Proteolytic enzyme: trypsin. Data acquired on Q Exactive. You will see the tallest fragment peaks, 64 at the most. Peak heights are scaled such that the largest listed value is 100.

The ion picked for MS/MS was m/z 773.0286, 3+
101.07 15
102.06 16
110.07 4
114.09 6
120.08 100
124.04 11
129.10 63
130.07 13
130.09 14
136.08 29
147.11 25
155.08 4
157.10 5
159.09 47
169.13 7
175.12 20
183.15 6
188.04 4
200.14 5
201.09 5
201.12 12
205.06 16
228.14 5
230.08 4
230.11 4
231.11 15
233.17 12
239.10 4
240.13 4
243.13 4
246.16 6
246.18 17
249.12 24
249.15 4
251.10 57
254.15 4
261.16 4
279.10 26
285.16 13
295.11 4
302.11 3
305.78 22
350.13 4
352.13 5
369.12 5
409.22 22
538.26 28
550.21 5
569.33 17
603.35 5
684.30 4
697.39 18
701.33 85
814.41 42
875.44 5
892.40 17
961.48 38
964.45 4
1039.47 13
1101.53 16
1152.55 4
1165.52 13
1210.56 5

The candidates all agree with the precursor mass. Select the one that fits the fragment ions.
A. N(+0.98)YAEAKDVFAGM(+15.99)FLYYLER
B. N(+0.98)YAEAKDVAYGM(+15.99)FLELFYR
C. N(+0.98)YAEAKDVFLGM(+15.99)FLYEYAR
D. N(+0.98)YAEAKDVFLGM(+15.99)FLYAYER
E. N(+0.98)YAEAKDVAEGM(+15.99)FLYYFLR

Option C, N(+0.98)YAEAKDVFLGM(+15.99)FLYEYAR.

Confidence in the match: 90%
What each peak is: 120.08 immonium F; 701.33 y5; 251.10 a2; 814.41 y6; 961.48 y7; 136.08 immonium Y; 538.26 y4; 279.10 b2; 409.22 y3; 175.12 y1; 892.40 b8; 1101.53 y18^2+; 102.06 immonium E; 205.06 internal GM(+15.99); 1039.47 b9; 1165.52 y9; 233.17 internal FL-CO; 246.16 y2; 201.09 internal AE; 550.21 b5; 875.44 y14-H2O^2+; 352.13 internal GM(+15.99)F; 200.14 internal AK; 261.16 internal FL; 295.11 internal M(+15.99)F; 684.30 y5-NH3; 1152.55 b10; 350.13 b3